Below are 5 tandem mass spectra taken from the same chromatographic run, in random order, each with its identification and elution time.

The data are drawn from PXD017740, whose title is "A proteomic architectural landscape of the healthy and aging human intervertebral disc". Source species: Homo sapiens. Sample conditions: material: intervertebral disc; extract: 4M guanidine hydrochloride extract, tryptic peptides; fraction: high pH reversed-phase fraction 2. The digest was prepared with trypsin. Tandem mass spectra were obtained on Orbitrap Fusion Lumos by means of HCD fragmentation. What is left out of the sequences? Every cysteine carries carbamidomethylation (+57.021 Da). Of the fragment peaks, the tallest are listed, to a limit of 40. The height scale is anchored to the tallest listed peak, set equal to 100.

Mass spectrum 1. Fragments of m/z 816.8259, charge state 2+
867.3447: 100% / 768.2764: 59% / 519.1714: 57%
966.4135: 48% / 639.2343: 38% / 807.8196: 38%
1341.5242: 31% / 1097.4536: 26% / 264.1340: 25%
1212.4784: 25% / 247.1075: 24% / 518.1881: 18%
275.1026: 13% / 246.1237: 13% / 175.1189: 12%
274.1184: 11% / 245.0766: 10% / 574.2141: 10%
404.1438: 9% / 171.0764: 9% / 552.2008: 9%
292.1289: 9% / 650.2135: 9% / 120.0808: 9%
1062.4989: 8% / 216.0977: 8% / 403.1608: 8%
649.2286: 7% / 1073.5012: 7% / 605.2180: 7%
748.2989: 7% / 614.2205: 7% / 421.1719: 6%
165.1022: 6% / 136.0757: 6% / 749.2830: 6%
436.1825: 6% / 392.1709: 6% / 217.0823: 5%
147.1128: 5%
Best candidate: QYEDMVVESCGCR
Probability: 99%
Fragment annotation: 136.0757 imm Y | 175.1189 y1 | 217.0823 internal ES | 245.0766 internal ED | 264.1340 a2 | 274.1184 b2-H2O | 275.1026 b2-NH3 | 292.1289 b2 | 392.1709 y3 | 403.1608 b3-H2O | 404.1438 b3-NH3 | 421.1719 b3 | 518.1881 b4-H2O | 519.1714 b4-NH3 | 552.2008 y4 | 639.2343 y5 | 649.2286 b5-H2O | 650.2135 b5-NH3 | 748.2989 b6-H2O | 749.2830 b6-NH3 | 768.2764 y6 | 807.8196 precursor-H2O(2+) | 867.3447 y7 | 966.4135 y8 | 1097.4536 y9 | 1212.4784 y10 | 1341.5242 y11
Elution time: 49.1 minutes

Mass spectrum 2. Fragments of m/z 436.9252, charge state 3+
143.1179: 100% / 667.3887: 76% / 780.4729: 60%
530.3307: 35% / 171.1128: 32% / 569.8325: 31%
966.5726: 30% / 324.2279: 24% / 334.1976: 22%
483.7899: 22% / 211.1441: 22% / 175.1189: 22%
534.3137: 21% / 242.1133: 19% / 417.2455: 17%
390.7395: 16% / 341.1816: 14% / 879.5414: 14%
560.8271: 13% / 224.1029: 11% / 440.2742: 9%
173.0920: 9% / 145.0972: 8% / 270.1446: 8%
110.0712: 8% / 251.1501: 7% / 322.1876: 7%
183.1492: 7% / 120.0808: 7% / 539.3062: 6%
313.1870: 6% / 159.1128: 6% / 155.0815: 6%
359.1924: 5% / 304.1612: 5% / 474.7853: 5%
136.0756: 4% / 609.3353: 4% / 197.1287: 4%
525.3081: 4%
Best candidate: AVATSVLHLLER
Probability: 99%
Fragment annotation: 110.0712 imm H | 143.1179 a2 | 145.0972 internal AT-CO | 155.0815 internal AT-H2O | 171.1128 b2 | 173.0920 internal AT | 175.1189 y1 | 251.1501 internal LH | 304.1612 y2 | 334.1976 y5(2+) | 359.1924 internal VATS | 390.7395 y6(2+) | 417.2455 y3 | 440.2742 y7(2+) | 474.7853 y8-H2O(2+) | 483.7899 y8(2+) | 525.3081 y9-H2O(2+) | 530.3307 y4 | 534.3137 y9(2+) | 560.8271 y10-H2O(2+) | 569.8325 y10(2+) | 667.3887 y5 | 780.4729 y6 | 879.5414 y7 | 966.5726 y8
Elution time: 93.2 minutes

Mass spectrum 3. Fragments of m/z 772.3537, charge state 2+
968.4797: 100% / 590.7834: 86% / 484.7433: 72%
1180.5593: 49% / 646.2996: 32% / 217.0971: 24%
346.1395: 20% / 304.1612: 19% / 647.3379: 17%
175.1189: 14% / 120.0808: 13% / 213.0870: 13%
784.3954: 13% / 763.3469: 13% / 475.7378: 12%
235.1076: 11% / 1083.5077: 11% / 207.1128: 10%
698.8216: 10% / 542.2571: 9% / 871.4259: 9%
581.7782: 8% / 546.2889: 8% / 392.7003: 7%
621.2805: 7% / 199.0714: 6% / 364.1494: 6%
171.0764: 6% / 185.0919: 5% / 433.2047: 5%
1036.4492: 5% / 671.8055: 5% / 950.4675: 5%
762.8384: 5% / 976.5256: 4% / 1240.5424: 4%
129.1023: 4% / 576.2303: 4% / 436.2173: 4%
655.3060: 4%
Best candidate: FSEPDPSHTLEER
Probability: 99%
Fragment annotation: 120.0808 imm F | 175.1189 y1 | 185.0919 internal PS | 207.1128 a2 | 213.0870 internal PD | 217.0971 b2-H2O | 235.1076 b2 | 304.1612 y2 | 346.1395 b3-H2O | 364.1494 b3 | 392.7003 y6(2+) | 433.2047 y3 | 436.2173 y7(2+) | 475.7378 y8-H2O(2+) | 484.7433 y8(2+) | 542.2571 y9(2+) | 546.2889 y4 | 576.2303 b5 | 581.7782 y10-H2O(2+) | 590.7834 y10(2+) | 646.2996 y11-H2O(2+) | 647.3379 y5 | 655.3060 y11(2+) | 698.8216 y12(2+) | 763.3469 precursor-H2O(2+) | 784.3954 y6 | 871.4259 y7 | 950.4675 y8-H2O | 968.4797 y8 | 1083.5077 y9 | 1180.5593 y10 | 1240.5424 b11
Elution time: 44.5 minutes

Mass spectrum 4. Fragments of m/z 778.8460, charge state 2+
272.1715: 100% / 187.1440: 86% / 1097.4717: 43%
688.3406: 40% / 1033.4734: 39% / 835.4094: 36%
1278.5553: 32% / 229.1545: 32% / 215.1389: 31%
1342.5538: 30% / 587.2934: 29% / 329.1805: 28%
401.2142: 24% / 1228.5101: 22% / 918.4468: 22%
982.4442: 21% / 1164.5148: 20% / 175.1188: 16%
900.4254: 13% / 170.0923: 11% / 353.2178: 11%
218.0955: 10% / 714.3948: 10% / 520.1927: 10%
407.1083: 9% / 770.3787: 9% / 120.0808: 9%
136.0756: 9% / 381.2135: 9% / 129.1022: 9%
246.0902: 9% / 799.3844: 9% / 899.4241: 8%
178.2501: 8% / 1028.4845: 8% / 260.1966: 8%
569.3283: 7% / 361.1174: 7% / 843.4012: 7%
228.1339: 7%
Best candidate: TLNMDM(ox)FTWEPR
Probability: 99%
Fragment annotation: 120.0808 imm F | 175.1188 y1 | 187.1440 a2 | 215.1389 b2 | 218.0955 internal NM-CO | 228.1339 internal LN | 246.0902 internal NM | 272.1715 y2 | 329.1805 b3 | 361.1174 internal NMD | 401.2142 y3 | 587.2934 y4 | 688.3406 y5 | 835.4094 y6 | 918.4468 y7-CH4SO | 982.4442 y7 | 1033.4734 y8-CH4SO | 1097.4717 y8 | 1164.5148 y9-CH4SO | 1228.5101 y9 | 1278.5553 y10-CH4SO | 1342.5538 y10
Elution time: 111.7 minutes

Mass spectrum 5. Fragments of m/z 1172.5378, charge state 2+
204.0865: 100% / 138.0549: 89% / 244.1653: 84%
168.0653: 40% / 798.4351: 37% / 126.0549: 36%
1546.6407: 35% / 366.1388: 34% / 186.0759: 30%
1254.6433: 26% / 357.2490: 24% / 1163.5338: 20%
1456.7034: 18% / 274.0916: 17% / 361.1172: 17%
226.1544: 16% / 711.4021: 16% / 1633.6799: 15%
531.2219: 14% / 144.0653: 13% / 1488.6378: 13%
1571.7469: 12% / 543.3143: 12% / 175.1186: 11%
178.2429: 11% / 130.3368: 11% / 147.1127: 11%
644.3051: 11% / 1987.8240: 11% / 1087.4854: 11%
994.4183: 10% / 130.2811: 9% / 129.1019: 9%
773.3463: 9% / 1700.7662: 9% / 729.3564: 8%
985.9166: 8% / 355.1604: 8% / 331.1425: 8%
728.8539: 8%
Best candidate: GICEALEDSDGRQDSPAGELPK
Probability: 99%
Fragment annotation: 129.1019 y1-H2O | 147.1127 y1 | 226.1544 y2-H2O | 244.1653 y2 | 331.1425 b3 | 355.1604 internal PAGE | 357.2490 y3 | 361.1172 internal CEA | 531.2219 b5 | 543.3143 y5 | 644.3051 b6 | 711.4021 y7 | 728.8539 y14(2+) | 729.3564 y14(2+) M+1 | 773.3463 b7 | 798.4351 y8 | 994.4183 b19(2+) | 1087.4854 y20(2+) | 1163.5338 precursor-H2O(2+) | 1254.6433 y12 | 1456.7034 y14 | 1546.6407 b14 | 1633.6799 b15 | 1700.7662 y16 | 1987.8240 b19
Elution time: 76.4 minutes